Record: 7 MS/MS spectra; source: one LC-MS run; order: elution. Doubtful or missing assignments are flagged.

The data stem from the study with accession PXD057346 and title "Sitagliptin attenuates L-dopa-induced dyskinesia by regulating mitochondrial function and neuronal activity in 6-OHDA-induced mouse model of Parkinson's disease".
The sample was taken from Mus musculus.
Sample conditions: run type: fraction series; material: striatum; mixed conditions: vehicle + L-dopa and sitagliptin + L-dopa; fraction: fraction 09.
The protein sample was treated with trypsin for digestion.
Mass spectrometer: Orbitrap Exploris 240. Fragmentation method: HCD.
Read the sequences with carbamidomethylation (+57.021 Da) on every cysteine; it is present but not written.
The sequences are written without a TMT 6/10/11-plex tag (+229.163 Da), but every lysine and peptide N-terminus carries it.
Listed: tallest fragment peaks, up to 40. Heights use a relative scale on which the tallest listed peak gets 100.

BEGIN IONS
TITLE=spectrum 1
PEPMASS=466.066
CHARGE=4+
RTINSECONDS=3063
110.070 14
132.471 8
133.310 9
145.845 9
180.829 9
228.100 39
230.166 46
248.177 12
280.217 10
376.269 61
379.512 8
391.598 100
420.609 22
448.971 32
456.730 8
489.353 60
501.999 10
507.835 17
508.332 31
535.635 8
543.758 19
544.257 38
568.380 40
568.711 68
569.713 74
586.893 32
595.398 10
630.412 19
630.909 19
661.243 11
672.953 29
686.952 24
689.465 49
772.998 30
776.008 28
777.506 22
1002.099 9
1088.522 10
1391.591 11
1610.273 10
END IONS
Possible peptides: {"KKIDSLLK": "possible", "KKLDSLIK": "unlikely"}
I/L variants: identical fragment masses.
Assignments for the leading candidate: 376.269 is y1, 489.353 is y2, 689.465 is y4, 586.893 is b4(2+), 391.598 is b4(3+), 630.412 is b5(2+), 420.609 is b5(3+), 686.952 is b6(2+), 230.166 is cleaved tag, 630.909 is b5(2+) M+1

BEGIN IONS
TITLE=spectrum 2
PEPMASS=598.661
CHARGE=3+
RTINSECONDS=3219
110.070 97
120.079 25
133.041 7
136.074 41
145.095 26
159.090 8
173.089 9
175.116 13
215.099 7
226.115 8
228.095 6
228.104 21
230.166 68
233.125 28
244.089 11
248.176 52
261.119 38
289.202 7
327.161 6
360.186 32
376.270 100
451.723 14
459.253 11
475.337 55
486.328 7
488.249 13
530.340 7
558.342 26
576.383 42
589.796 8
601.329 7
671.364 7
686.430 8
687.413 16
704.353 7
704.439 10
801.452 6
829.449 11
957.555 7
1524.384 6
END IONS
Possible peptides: unassigned

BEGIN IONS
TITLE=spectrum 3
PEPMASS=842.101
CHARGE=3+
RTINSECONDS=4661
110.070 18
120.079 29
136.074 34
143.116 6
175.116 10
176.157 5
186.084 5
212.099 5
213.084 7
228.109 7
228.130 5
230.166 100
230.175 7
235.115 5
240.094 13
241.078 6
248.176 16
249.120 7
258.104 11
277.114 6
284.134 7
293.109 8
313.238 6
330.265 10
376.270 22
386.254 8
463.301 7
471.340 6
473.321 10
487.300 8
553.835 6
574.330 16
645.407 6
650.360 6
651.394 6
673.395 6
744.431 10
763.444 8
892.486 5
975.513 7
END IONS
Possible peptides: no peptide assigned

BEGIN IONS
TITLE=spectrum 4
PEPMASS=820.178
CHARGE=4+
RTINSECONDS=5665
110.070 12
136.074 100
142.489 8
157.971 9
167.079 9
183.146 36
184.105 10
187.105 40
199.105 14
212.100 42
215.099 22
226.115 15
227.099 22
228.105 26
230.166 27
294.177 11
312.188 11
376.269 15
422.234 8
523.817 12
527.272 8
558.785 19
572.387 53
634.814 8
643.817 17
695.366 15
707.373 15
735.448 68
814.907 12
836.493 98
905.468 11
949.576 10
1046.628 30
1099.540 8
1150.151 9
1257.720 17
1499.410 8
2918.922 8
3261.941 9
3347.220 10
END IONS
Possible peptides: unidentified

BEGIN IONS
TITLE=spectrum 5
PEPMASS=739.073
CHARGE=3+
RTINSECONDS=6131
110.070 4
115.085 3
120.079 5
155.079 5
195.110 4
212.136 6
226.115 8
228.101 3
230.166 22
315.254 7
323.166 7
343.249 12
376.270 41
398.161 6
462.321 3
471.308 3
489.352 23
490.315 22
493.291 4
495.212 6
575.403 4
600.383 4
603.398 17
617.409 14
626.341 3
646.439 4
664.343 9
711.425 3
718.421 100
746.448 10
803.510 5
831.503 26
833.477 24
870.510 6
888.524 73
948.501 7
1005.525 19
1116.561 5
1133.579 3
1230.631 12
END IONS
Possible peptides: not identified

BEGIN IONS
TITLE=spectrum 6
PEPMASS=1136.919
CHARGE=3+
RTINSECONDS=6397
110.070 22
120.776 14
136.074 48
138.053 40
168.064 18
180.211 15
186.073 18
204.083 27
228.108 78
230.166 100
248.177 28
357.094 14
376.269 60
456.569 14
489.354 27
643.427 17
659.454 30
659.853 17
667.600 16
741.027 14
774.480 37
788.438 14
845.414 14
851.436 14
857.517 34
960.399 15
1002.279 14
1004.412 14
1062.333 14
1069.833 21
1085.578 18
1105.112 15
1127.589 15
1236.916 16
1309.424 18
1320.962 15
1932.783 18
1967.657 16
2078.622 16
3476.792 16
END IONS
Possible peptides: no reliable match

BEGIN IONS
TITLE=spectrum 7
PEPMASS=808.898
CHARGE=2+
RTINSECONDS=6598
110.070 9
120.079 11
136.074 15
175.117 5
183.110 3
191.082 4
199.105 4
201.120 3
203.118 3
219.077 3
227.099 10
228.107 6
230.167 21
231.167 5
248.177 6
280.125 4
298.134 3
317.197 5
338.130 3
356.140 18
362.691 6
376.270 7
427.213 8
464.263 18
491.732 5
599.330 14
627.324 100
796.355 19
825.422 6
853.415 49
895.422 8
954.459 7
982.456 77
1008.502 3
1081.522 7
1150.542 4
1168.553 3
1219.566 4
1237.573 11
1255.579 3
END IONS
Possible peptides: none found